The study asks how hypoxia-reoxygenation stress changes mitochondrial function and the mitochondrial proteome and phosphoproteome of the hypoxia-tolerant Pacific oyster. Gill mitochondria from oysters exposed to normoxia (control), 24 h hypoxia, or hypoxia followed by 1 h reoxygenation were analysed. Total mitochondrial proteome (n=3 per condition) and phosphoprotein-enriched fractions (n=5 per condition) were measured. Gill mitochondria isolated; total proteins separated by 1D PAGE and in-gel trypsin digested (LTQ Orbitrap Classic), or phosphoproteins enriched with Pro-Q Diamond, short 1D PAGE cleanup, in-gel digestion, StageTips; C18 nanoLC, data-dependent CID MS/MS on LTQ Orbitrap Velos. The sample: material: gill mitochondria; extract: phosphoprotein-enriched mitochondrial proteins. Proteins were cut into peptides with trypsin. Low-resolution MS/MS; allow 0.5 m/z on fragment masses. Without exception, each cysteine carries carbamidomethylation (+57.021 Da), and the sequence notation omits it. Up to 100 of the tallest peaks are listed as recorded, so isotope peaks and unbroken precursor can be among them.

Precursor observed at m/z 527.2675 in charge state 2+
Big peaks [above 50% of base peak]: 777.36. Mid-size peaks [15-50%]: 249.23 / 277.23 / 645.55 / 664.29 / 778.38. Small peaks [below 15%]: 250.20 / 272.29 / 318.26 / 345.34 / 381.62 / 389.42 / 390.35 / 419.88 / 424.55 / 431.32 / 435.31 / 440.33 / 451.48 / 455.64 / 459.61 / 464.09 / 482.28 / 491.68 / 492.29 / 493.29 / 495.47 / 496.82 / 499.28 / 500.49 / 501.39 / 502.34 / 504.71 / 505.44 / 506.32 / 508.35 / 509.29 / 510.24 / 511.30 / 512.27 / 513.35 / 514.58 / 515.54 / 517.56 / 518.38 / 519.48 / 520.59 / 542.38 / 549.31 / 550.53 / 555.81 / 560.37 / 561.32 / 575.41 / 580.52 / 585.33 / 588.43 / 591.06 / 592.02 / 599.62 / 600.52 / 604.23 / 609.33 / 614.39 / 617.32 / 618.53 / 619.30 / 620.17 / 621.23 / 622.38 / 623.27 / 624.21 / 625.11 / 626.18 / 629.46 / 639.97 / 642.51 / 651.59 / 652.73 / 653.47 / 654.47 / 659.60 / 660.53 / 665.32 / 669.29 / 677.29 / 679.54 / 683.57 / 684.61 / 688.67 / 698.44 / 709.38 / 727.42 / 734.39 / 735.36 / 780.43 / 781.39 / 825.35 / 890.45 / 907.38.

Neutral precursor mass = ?
Neutral mass = 2 × (m/z − 1.00728) = 1052.520 Da.

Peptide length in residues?
It has 8 residues.

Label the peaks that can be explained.
549.31 y4, 664.29 y5, 777.36 y6, 890.45 y7, 277.23 b2, 390.35 b3, 907.38 b7, 249.23 a2, 518.38 prec-H2O++

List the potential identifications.
YLIDCLEK
Reliability: 99%
Other possibilities: none in contention

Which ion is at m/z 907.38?
You are looking at b7 at m/z 907.38, which corresponds to the first 7 residues (YLIDCLE), charge 1+.

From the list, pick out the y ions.
y4, y5, y6 and y7.

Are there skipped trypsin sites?
None present.